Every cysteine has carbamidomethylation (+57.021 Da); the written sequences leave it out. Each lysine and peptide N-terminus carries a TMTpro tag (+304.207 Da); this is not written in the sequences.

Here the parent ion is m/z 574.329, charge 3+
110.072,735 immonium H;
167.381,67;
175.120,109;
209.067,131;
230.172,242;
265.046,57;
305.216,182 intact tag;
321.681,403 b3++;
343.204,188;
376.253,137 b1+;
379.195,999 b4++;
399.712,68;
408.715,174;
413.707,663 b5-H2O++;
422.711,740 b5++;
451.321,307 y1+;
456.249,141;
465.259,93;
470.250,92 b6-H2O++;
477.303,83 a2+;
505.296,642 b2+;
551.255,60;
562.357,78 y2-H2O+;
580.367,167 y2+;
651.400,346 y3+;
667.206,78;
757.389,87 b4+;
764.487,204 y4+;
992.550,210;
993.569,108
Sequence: AEHDSILAEK
Confidence: 99%
Mods: only the fixed ones
Matched intensity: 77%
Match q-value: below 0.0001
From protein: Threonine--tRNA ligase 1, cytoplasmic (Tars1, Q9D0R2)
Residues: 65-74
Protein's organism: Mus musculus
Measured neutral mass: 1719.965 Da
Stretches of unproven order: none

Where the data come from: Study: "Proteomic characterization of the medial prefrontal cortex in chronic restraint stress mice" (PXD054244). organism=Mus musculus. Sample details: material: medial prefrontal cortex. Proteolysis: trypsin. These spectra were measured on Orbitrap Fusion Lumos.